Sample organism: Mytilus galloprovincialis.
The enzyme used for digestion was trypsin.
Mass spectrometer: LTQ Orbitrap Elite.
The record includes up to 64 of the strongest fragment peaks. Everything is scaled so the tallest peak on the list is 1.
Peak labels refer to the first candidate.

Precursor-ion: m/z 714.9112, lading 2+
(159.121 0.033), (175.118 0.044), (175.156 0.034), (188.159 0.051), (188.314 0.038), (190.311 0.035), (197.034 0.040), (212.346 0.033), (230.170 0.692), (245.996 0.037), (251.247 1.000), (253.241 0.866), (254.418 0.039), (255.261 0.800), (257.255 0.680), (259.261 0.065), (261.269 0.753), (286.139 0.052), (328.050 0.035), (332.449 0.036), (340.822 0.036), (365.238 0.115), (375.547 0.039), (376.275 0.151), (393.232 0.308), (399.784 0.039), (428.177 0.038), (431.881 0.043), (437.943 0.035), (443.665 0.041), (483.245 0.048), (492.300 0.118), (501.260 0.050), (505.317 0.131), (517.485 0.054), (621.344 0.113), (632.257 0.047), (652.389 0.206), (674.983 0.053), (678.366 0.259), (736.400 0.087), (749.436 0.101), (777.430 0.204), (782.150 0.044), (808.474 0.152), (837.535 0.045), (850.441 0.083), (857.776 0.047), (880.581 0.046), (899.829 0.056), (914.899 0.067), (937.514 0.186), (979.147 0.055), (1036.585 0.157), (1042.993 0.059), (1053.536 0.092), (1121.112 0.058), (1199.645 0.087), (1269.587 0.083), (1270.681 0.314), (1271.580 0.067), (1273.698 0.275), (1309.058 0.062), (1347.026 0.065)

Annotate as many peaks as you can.
cleaved tag = 230.170, VEG internal = 286.139, a1 = 365.238, y1 = 376.275, b1 = 393.232, b2 = 492.300, y2 = 505.317, b3 = 621.344, y3 = 652.389, b4 = 678.366, a5 = 749.436, b5 = 777.430, y5 = 808.474, y6 = 937.514, y7 = 1036.585, b7 = 1053.536

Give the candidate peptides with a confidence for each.
[+229.1629]-YVEGVFEK[+229.1629] [secure, 99%]

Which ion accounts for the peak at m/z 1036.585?
Peak at m/z 1036.585, assigned y7: the last 7 residues (VEGVFEK), charge 1+.

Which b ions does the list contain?
b1, b2, b3, b4, b5 and b7.

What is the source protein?
mitogen-activated protein kinase kinase (MGAL_10B034566, A0A0C5PIY5), residues 354 to 361.

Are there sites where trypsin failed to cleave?
It has none.